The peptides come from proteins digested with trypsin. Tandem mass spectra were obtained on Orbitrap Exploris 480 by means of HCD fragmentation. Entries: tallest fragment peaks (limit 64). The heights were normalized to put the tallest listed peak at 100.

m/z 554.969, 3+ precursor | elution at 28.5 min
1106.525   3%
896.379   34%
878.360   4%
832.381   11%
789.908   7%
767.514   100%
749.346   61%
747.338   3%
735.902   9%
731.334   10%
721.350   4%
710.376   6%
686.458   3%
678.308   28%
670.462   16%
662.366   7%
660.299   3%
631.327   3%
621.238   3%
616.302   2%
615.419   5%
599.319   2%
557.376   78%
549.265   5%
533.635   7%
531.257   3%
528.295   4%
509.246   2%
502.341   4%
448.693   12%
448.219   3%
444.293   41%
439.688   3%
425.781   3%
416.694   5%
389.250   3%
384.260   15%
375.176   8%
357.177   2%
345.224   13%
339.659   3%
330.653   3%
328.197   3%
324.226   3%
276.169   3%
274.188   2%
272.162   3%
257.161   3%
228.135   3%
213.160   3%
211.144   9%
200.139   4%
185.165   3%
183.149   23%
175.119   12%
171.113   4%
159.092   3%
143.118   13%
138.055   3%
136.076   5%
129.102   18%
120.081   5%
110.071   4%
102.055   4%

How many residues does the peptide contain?
The peptide has 15 residues.

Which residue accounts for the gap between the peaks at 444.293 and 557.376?
A difference of 113.083 is observed; it matches leucine or isoleucine (L/I), residue mass 113.084.

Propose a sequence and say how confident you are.
KFGDTEAM(ox)PLLVAVR - very strong, 99%

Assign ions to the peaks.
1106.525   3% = b(10)
896.379   34% = b(8)
878.360   4% = ?
832.381   11% = b(8)-CH4SO
789.908   7% = ?
767.514   100% = y(7)
749.346   61% = b(7)
747.338   3% = ?
735.902   9% = ?
731.334   10% = b(7)-H2O
721.350   4% = a(7)
710.376   6% = ?
686.458   3% = ?
678.308   28% = b(6)
670.462   16% = y(6)
662.366   7% = ?
660.299   3% = b(6)-H2O
631.327   3% = ?
621.238   3% = ?
616.302   2% = ?
615.419   5% = ?
599.319   2% = ?
557.376   78% = y(5)
549.265   5% = b(5)
533.635   7% = parent-CH4SO+++
531.257   3% = b(5)-H2O
528.295   4% = ?
509.246   2% = ?
502.341   4% = ?
448.693   12% = b(8)++
448.219   3% = b(4)
444.293   41% = y(4)
439.688   3% = b(8)-H2O++
425.781   3% = ?
416.694   5% = ?
389.250   3% = ?
384.260   15% = y(7)++
375.176   8% = b(7)++
357.177   2% = ?
345.224   13% = y(3)
339.659   3% = b(6)++
330.653   3% = b(6)-H2O++
328.197   3% = y(3)-NH3
324.226   3% = internal-PLL
276.169   3% = b(2)
274.188   2% = y(2)
272.162   3% = ?
257.161   3% = y(2)-NH3
228.135   3% = ?
213.160   3% = internal-LV
211.144   9% = internal-PL
200.139   4% = ?
185.165   3% = internal-LV-CO
183.149   23% = internal-PL-CO
175.119   12% = y(1)
171.113   4% = internal-VA
159.092   3% = ?
143.118   13% = internal-VA-CO
138.055   3% = ?
136.076   5% = ?
129.102   18% = ?
120.081   5% = immonium F
110.071   4% = ?
102.055   4% = immonium E

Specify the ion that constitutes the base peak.
The peak at m/z 767.514 is y(7): the last 7 residues (PLLVAVR), charge 1+.

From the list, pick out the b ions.
b2, b4, b5, b6, b7, b8 and b10.